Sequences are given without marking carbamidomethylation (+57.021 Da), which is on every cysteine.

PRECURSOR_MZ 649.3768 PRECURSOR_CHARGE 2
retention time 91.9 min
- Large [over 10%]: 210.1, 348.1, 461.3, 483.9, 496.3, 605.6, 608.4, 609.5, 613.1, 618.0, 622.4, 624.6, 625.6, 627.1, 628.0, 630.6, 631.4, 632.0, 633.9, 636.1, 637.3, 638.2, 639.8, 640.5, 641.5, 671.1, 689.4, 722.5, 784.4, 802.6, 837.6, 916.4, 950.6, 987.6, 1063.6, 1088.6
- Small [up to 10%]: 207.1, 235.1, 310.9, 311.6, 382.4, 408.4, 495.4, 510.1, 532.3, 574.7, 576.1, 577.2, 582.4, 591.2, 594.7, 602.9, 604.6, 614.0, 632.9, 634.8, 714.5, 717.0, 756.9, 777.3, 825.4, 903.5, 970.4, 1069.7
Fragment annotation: 210.1 -> y2 +GK[Label:13C(6)] | 382.4 -> y4 +AT | 496.3 -> y5 +N | 609.5 -> y6 +L | 722.5 -> y7 +L | 837.6 -> y8 +D | 950.6 -> y9 +L | 1063.6 -> y10 +L | 532.3 -> y10^2+ | 235.1 -> b2 +SF | 348.1 -> b3 +L | 461.3 -> b4 +L | 576.1 -> b5 +D | 689.4 -> b6 +L | 802.6 -> b7 +L | 916.4 -> b8 +N | 987.6 -> b9 +A | 1088.6 -> b10 +T | 784.4 -> b7-H2O | 207.1 -> a2 | 640.5 -> p-H2O^2+
Likeliest peptide: SFLLDLLNATGK[Label:13C(6)]
Est. probability: 99%
PTMs: a heavy SILAC label on K12
Precursor mass error: +0.4 ppm
Explained intensity: 43%
Bond coverage: 9 of 11

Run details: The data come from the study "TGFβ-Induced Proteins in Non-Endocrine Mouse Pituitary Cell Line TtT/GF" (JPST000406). Sample source (organism): Mus musculus. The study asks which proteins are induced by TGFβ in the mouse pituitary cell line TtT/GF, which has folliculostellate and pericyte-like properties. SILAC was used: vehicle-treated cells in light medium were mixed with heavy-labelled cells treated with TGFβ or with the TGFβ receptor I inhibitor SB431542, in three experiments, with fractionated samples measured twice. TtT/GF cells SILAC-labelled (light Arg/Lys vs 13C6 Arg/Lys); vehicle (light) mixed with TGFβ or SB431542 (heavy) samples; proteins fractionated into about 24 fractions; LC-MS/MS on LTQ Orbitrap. Recorded for this sample: strain: TtT/GF; material: cultured cells; silac mix: vehicle (light) and SB431542 TGFβ receptor I inhibitor (heavy); fraction: fraction 7. Proteins were cut into peptides with trypsin. Measured on LTQ Orbitrap. Fragments were measured at unit resolution, so match them within 0.5 m/z.